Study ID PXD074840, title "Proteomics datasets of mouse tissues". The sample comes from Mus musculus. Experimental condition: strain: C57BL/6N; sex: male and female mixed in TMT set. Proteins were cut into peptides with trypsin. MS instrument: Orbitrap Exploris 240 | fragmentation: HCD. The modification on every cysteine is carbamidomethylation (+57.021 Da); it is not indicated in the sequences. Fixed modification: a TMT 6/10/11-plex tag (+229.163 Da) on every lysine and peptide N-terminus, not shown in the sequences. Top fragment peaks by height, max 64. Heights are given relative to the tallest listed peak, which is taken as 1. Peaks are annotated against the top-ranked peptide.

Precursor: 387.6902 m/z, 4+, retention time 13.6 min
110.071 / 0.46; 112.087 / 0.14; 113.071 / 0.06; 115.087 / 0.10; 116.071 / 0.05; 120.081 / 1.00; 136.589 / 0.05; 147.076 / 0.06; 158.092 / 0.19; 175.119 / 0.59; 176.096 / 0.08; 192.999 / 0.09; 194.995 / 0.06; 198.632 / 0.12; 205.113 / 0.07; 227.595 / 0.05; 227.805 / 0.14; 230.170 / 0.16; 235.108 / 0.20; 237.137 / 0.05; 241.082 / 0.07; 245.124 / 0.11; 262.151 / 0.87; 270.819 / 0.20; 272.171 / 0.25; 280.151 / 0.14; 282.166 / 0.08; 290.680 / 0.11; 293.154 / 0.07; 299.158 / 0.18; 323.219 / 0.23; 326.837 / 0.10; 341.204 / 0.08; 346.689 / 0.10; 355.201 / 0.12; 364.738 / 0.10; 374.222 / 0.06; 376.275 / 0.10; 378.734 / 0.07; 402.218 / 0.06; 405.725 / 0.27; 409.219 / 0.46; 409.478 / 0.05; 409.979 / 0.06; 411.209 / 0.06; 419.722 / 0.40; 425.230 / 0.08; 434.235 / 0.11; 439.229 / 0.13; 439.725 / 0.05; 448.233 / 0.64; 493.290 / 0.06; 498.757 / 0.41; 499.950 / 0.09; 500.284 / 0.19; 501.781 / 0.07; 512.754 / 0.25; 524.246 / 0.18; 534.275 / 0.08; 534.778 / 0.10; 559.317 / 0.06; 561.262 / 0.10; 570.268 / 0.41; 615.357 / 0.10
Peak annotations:
175.119 y1 +R
262.151 y2 +S
409.219 y3 +F
205.113 y3(2+)
524.246 y4 +D
290.680 b3(2+) +GHR
355.201 b4(2+) +E
237.137 b4(3+)
419.722 b5(2+) +E
280.151 b5(3+)
448.233 b6(2+) +G
299.158 b6(3+)
512.754 b7(2+) +E
570.268 b8(2+) +D
158.092 y1-17
245.124 y2-17
282.166 b3-17(2+)
346.689 b4-17(2+)
411.209 b5-17(2+)
439.229 b6-18(2+)
561.262 b8-18(2+)
235.108 internal FS
110.071 imm. H
112.087 imm. R-17
120.081 imm. F
230.170 whole tag
Rank 1: GHREEGEDFSR, 99%
Modifications: only the fixed ones | Theoretical neutral mass: 1546.7327 Da | Mass error: -0.7 ppm | Intensity explained: 64% | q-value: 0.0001 | Taxon: Mus musculus | Residues whose order the peaks leave open: G1-R3